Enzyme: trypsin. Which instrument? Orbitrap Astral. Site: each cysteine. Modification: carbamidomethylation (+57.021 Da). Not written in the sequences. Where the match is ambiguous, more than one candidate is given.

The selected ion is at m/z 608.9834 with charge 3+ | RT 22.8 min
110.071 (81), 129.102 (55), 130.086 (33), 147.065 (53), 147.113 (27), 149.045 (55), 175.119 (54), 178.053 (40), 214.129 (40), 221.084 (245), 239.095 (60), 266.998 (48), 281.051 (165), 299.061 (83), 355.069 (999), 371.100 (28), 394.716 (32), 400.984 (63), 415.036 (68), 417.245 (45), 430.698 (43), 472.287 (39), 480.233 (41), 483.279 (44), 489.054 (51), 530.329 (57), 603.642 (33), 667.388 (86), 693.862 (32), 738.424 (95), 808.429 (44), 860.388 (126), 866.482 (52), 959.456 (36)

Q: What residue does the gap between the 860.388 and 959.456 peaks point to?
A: The distance between the peaks is 99.068, which fits the residue mass of valine (V), 99.068.

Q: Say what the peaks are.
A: 860.388 = b8, 738.424 = y6, 667.388 = y5, 110.071 = Imm-H, 530.329 = y4, 175.119 = y1, 866.482 = y7, 417.245 = y3, 483.279 = y8++, 430.698 = b8++, 480.233 = b9++, 214.129 = b2, 959.456 = b9

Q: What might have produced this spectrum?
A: GRPEFSADVQAHLLER
Confidence: 99%
Other possibilities: none close

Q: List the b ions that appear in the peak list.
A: b2, b8 and b9.

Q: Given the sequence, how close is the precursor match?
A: Error +0.3 ppm vs. calculated m/z 608.9832.

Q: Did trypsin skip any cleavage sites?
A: No, none.

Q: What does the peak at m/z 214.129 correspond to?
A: The annotation at m/z 214.129 is b2, which stands for the first 2 residues (GR), charge 1+.